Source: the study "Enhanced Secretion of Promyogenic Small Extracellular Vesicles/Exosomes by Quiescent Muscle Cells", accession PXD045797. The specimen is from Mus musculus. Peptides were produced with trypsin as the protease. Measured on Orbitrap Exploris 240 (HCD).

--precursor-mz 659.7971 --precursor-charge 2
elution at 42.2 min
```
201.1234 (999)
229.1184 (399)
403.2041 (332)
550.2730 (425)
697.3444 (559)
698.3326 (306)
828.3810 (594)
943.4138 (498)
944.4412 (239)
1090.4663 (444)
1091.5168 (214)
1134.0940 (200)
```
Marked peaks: 403.2041 y5; 550.2730 y6; 697.3444 y7; 828.3810 y8; 943.4138 y9; 1090.4663 y10; 229.1184 b2; 201.1234 a2
ID: DIFDMFFGGGGR, 99%
Modifications: none; Formula: C60H83N15O17S; Theoretical neutral mass: 1317.5812 Da; Explained intensity: 82%; Backbone bonds with an ion: 6 of 11; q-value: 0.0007; Precursor neutral mass: 1317.580 Da; Peptide ends: one end was not made by the enzyme; Stretches of unproven order: D1-I2, G8-R12